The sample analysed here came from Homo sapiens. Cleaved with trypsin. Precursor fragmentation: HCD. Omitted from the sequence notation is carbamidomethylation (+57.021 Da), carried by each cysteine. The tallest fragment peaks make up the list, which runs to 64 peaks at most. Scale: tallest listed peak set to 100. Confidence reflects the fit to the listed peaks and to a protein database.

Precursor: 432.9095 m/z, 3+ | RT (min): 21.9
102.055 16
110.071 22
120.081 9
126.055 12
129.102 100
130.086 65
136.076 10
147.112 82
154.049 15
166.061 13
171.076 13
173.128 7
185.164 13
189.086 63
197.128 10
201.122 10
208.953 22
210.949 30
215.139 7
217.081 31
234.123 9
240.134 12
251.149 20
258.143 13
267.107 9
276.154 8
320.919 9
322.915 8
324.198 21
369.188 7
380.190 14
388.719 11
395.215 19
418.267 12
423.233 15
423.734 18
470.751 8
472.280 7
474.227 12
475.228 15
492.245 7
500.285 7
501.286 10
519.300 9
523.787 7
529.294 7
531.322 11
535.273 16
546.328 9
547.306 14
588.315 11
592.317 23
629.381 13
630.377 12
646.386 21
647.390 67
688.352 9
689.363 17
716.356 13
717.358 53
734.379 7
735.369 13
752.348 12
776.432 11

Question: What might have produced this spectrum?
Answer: IHELEKQ[+0.9840]GTIK
Confidence: 98%

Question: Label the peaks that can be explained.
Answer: Imm-E 102.055 | Imm-H 110.071 | y1-H2O 129.102 | y1-NH3 130.086 | y1 147.112 | y4-NH3²⁺ 201.122 | b2 251.149 | b3 380.190 | y10³⁺ 395.215 | y4 418.267 | y9²⁺ 523.787 | y5-H2O 529.294 | y5 547.306 | y10²⁺ 592.317